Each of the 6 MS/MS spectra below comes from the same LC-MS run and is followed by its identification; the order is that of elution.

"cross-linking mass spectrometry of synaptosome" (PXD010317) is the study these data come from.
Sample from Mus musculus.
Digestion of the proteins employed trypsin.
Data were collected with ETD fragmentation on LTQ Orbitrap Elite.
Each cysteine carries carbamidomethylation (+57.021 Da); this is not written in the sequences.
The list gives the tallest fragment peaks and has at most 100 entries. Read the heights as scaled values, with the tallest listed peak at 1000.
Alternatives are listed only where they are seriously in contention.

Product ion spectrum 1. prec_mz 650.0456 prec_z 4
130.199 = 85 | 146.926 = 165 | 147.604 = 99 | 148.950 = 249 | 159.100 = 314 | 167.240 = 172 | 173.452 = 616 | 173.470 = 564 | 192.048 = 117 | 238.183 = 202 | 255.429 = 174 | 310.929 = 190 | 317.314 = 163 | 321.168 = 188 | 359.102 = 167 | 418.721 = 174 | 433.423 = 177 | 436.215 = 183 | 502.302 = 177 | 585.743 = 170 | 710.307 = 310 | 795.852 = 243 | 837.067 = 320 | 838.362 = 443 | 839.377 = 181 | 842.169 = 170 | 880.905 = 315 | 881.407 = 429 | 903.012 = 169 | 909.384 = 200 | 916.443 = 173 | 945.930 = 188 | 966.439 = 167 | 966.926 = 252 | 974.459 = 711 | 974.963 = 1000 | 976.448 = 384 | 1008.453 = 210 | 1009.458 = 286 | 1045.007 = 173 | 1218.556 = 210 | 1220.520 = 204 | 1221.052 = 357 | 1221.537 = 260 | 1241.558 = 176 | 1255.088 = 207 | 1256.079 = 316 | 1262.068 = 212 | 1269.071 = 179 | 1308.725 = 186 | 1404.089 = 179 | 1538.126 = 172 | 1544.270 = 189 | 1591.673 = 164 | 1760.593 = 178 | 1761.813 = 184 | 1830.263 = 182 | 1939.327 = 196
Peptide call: M(+15.99)RTCQGAAVTGQQCEGTGEEVRR 90%
Chemical formula: C99H169N37O39S3
Share of listed intensity explained: 21%
Annotated peaks:
mz,ion
159.100,z1
321.168,c2
710.307,c5
795.852,z14++
838.362,c7
880.905,z16++
881.407,z16++ 13C
916.443,z17++
1008.453,c9
1220.520,c22++
1761.813,z16+H

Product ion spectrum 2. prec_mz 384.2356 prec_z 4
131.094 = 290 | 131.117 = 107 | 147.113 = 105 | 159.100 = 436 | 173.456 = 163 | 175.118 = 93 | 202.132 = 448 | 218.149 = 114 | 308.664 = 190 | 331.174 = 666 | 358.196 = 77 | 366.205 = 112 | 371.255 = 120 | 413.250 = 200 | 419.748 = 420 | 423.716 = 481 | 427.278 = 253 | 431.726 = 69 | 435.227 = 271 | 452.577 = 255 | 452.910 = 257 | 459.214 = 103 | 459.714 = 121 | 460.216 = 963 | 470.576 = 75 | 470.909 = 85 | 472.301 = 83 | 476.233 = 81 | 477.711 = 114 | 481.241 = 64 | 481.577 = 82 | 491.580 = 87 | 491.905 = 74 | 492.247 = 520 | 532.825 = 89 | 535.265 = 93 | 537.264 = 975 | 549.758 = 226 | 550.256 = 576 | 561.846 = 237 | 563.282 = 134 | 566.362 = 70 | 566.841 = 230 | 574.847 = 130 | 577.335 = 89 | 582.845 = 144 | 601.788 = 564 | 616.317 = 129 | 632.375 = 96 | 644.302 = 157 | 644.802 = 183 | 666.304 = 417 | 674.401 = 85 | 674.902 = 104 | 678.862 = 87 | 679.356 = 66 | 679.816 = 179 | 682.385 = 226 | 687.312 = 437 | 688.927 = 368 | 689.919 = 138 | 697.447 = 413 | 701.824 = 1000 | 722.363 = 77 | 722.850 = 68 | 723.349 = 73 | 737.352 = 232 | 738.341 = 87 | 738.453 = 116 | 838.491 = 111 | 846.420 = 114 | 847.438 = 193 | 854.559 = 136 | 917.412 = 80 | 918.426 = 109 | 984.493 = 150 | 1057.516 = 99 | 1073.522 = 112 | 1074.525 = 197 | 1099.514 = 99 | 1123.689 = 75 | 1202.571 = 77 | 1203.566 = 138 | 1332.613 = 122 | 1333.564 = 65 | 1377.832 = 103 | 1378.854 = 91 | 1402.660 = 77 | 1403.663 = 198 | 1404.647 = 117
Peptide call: AVQPAPTRKPTVIR 99%
Chemical formula: C68H120N22O18
Share of listed intensity explained: 20%
Annotated peaks:
mz,ion
159.100,z1
175.118,y1
371.255,z3
413.250,c4
419.748,c8++
427.278,z7++
472.301,z4
561.846,z10++
582.845,c11++
632.375,c12++
674.401,z12++
674.902,z12++ 13C
682.385,c7
688.927,c13++
697.447,z6
838.491,c8
854.559,z7+H
1123.689,z10+H

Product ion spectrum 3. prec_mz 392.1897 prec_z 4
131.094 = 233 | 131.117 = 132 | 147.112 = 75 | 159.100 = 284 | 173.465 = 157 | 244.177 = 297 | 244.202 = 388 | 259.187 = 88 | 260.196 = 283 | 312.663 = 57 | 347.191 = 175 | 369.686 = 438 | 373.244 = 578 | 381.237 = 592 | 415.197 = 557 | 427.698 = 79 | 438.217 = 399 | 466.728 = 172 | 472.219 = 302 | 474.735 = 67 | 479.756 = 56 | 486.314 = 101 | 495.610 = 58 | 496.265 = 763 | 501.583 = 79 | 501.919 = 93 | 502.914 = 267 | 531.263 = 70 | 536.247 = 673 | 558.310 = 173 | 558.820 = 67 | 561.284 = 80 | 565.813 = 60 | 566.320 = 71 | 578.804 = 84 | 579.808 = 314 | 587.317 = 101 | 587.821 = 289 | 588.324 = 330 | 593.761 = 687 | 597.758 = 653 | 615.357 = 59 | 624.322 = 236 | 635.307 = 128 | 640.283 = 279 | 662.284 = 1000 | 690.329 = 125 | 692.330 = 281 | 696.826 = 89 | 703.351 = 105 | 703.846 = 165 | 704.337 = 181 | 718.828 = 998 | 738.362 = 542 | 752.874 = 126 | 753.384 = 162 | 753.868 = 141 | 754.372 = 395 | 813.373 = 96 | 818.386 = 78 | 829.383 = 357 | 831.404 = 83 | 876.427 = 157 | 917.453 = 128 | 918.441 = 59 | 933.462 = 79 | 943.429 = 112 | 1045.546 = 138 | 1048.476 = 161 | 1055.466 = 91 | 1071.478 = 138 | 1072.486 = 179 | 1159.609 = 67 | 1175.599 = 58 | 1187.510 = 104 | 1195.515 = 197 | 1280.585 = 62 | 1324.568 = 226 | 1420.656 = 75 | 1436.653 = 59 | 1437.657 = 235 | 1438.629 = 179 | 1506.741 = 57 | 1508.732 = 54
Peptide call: LLEM(+15.99)DGHNQDHLK 99%
Chemical formula: C65H104N20O23S
Share of listed intensity explained: 63%
Annotated peaks:
mz,ion
131.094,z1
131.117,c1
147.112,y1
244.177,z2
244.202,c2
260.196,y2
312.663,z5++
369.686,z6++
373.244,c3
381.237,z3
415.197,c7++
438.217,z7++
466.728,z8++
472.219,c8++
496.265,z4
536.247,c9++
593.761,c10++
597.758,z10++
624.322,z5
635.307,c5
662.284,c11++
692.330,c6
718.828,c12++
738.362,z6
829.383,c7
876.427,z7+H
943.429,c8
1048.476,z9+H
1071.478,c9
1072.486,c9 13C
1195.515,z10+H
1436.653,c12

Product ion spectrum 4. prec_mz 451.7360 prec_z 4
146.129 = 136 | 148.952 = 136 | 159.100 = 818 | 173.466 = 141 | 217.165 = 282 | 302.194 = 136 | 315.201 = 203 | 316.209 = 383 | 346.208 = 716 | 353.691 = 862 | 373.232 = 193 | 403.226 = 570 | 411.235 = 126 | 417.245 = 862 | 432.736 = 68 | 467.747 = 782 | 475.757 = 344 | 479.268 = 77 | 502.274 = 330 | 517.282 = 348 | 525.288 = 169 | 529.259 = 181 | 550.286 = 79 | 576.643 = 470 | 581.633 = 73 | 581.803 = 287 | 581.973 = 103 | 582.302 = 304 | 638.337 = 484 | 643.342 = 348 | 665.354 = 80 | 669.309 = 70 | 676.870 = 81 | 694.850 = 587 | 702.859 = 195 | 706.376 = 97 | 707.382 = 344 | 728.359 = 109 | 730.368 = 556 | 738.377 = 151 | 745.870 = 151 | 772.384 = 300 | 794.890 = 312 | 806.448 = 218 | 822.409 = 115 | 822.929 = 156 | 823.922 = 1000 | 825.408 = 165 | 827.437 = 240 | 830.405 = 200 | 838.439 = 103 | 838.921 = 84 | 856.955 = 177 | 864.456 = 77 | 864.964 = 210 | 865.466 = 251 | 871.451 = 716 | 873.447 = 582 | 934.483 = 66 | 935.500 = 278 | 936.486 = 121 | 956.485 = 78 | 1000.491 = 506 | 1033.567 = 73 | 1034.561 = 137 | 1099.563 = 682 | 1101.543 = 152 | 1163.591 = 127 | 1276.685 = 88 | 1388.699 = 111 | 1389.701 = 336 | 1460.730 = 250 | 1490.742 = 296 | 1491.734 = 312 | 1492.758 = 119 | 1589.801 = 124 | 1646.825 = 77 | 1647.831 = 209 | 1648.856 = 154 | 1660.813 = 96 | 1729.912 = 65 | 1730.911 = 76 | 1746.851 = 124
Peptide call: KAEAEPEVEVEVYRR 99%
Chemical formula: C78H126N22O27
Share of listed intensity explained: 66%
Annotated peaks:
mz,ion
146.129,c1
159.100,z1
217.165,c2
315.201,z2
316.209,z2+H
346.208,c3
353.691,z5++
403.226,z6++
417.245,c4
467.747,z7++
517.282,z8++
550.286,c10++
581.803,z9++
582.302,z9++ 13C
643.342,c6
694.850,z11++
706.376,z5
707.382,z5+H
730.368,z12++
745.870,c13++
772.384,c7
794.890,z13++
806.448,z6+H
823.922,c14++
830.405,z14++
871.451,c8
934.483,z7
935.500,z7+H
1000.491,c9
1034.561,z8+H
1099.563,c10
1388.699,z11
1389.701,z11+H
1460.730,z12+H
1490.742,c13
1491.734,c13 13C
1646.825,c14
1660.813,z14+H

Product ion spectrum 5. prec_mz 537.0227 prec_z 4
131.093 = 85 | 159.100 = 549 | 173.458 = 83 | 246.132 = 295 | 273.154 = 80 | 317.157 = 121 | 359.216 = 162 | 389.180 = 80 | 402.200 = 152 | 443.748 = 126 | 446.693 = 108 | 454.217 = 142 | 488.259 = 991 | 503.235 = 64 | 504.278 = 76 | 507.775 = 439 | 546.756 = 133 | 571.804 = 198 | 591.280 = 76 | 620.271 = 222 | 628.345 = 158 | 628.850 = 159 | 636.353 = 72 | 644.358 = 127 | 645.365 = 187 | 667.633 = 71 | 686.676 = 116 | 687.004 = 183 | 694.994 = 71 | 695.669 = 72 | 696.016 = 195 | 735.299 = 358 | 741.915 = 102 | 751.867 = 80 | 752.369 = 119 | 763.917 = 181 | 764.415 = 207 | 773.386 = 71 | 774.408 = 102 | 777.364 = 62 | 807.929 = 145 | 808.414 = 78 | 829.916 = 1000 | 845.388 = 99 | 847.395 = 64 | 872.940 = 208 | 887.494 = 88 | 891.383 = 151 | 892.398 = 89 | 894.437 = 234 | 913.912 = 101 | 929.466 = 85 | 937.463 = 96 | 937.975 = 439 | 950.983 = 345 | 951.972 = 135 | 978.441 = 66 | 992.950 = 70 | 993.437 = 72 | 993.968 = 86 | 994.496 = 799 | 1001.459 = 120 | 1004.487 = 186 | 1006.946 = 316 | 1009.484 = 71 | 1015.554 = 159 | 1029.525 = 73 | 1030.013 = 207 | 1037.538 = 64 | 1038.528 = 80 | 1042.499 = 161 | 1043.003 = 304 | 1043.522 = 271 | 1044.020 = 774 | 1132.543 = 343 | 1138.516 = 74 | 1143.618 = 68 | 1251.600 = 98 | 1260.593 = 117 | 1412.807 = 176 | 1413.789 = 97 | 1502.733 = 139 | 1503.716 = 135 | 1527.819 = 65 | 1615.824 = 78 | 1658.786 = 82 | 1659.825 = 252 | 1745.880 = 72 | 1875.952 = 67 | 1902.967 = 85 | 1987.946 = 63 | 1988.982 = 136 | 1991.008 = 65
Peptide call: ASPEMSDRIQQLEREISR 99%
Chemical formula: C87H149N29O32S
Share of listed intensity explained: 56%
Annotated peaks:
mz,ion
159.100,z1
246.132,z2
273.154,c3
359.216,z3
402.200,c4
443.748,z7++
488.259,z4
504.278,y4
507.775,z8++
571.804,z9++
620.271,c6
628.345,z10++
628.850,z10++ 13C
644.358,z5
645.365,z5+H
686.676,z17+++
687.004,z17+++ 13C
735.299,c7
751.867,c13++
752.369,c13++ 13C
763.917,z12++
764.415,z12++ 13C
774.408,z6+H
829.916,c14++
872.940,z14++
887.494,z7+H
894.437,c15++
937.463,z15++
950.983,c16++
994.496,c17++
1004.487,c9
1015.554,z8+H
1029.525,z17++
1132.543,c10
1143.618,z9+H
1260.593,c11
1502.733,c13
1527.819,z12+H

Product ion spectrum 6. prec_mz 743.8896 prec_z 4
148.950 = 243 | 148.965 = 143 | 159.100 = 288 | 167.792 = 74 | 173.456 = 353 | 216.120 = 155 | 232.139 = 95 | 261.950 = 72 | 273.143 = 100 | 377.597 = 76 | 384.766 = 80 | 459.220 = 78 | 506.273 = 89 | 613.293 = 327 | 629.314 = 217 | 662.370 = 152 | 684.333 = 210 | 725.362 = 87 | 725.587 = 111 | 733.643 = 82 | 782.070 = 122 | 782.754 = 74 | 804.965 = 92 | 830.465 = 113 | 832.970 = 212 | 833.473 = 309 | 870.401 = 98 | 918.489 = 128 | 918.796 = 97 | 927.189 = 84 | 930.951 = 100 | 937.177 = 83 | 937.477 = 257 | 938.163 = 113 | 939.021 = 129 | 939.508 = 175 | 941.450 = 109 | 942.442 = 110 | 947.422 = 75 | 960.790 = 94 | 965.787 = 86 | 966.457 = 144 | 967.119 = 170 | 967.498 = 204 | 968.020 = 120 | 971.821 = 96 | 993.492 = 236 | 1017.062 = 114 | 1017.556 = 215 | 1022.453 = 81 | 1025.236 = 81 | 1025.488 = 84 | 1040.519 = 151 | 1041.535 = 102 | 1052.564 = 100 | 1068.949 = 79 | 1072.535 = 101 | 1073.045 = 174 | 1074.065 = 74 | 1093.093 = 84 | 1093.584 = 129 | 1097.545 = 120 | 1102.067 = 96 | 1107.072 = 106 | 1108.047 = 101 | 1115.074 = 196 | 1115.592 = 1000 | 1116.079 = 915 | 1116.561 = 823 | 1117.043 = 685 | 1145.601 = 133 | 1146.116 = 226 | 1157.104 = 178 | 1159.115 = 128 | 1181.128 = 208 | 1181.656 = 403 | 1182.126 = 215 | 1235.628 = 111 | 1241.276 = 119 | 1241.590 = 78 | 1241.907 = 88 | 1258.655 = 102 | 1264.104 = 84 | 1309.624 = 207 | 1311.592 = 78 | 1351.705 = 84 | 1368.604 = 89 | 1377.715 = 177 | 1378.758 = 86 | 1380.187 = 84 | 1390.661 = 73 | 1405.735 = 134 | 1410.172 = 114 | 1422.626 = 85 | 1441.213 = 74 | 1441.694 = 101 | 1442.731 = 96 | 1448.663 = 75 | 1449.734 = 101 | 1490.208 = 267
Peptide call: FGQVGRAPRPSVLPQGDPGVAWAGPWGGR 99%
Chemical formula: C135H202N42O35
Share of listed intensity explained: 26%
Annotated peaks:
mz,ion
159.100,z1
216.120,z2
232.139,y2
273.143,z3
459.220,z4
506.273,c5
613.293,z6
629.314,y6
662.370,c6
684.333,z7
830.465,c8
832.970,c16++
833.473,c16++ 13C
870.401,z8
939.021,c18++
941.450,z9
1017.062,c20++
1017.556,c20++ 13C
1040.519,z10
1052.564,c21++
1072.535,z21++
1073.045,z21++ 13C
1097.545,z11
1145.601,c22++
1181.128,c23++
1309.624,z13